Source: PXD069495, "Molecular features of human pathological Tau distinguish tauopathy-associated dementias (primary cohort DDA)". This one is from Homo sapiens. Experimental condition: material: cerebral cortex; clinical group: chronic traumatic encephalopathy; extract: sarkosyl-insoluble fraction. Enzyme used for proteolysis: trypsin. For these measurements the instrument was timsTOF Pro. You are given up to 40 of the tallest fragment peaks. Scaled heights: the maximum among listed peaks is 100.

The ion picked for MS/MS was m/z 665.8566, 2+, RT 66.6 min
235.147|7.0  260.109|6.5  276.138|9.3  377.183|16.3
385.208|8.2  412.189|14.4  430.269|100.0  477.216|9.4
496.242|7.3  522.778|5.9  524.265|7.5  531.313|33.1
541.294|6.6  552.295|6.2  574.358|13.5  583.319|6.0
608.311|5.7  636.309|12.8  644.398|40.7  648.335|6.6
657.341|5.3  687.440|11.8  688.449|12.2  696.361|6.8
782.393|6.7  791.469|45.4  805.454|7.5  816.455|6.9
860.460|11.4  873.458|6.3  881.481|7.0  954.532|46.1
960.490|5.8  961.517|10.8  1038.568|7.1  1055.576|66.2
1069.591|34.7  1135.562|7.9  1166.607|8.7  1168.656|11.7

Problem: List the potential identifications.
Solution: FQTYFLTPSVK
P(correct): 0.99

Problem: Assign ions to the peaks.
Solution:
276.138  b2
377.183  b3
385.208  int TPSV
412.189  int TYF
430.269  y4
531.313  y5
583.319  y10-H2O^2
644.398  y6
657.341  precursor-NH3^2
782.393  b6-H2O
791.469  y7
954.532  y8
1038.568  y9-NH3
1055.576  y9
1166.607  b10-H2O

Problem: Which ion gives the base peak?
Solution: At m/z 430.269 the ion is y4, which denotes the last 4 residues (PSVK), charge 1+.

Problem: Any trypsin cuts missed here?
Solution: None were missed.

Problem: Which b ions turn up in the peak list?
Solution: b2 and b3.

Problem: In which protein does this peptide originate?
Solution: Guanine nucleotide-binding protein-like 1 (GNL1, P36915), residues 398 to 408.